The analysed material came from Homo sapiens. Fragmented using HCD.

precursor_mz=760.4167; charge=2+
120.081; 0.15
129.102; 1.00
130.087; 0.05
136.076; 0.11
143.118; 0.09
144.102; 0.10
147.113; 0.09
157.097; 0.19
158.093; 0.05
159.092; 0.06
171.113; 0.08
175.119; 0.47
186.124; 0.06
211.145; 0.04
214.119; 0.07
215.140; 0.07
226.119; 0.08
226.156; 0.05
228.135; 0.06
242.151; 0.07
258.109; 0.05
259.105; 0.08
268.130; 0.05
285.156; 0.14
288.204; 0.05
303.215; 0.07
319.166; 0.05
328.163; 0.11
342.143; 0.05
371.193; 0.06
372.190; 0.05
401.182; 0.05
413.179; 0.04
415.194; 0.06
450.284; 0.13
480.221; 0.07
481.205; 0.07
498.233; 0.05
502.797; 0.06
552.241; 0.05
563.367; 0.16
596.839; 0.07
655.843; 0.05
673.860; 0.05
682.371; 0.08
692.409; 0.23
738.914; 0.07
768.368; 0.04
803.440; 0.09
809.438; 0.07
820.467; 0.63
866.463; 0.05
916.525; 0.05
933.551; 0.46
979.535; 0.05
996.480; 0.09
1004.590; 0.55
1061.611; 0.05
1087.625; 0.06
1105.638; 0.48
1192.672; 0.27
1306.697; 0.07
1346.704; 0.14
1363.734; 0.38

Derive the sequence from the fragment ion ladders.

Charge 2+ and m/z 760.4167 put the neutral mass of the precursor at 1518.819 Da.

y ladder, starting at 19.018 for water plus a proton, read from the C-terminus:
y1 175.119: +156.101 = R
y2 303.215: +128.096 = K
y3 450.284: +147.069 = F
y4 563.367: +113.083 = L/I
y5 692.409: +129.042 = E
y6 820.467: +128.058 = Q
y7 933.551: +113.084 = L/I
y8 1004.590: +71.039 = A
y9 1105.638: +101.048 = T
y10 1192.672: +87.034 = S
y12 1363.734: +171.062 = a mass that would fit G + N
From the last y ion up to MH+: 156.09 = a mass that would fit R, or G + V

b ladder (N-terminus first), start = proton (1.007):
b 157.097: +156.090 = a mass that would fit R, or G + V
b 214.119: +57.022 = G
b 328.163: +114.044 = N
b 415.194: +87.031 = S

Partial sequence: [gap 156.090]GNSTALQELFKR. L = Leu or Ile.

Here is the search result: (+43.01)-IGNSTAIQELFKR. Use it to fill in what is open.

(+43.01)-I accounts for the 156.090 gap (calc. 156.090).
Total: 1518.815 Da calculated, 1518.819 Da from the precursor.

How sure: 99%
Fragment matches: 120.081 immonium F | 129.102 a1 | 157.097 b1 | 158.093 y1-NH3 | 175.119 y1 | 186.124 a2 | 214.119 b2 | 242.151 int IQ | 258.109 int QE | 259.105 int GNS | 303.215 y2 | 328.163 b3 | 371.193 int IQE | 415.194 b4 | 450.284 y3 | 498.233 b5-H2O | 502.797 y8++ | 563.367 y4 | 596.839 y10++ | 673.860 y12-NH3++ | 682.371 y12++ | 692.409 y5 | 803.440 y6-NH3 | 820.467 y6 | 916.525 y7-NH3 | 933.551 y7 | 1004.590 y8 | 1087.625 y9-H2O | 1105.638 y9 | 1192.672 y10 | 1346.704 y12-NH3 | 1363.734 y12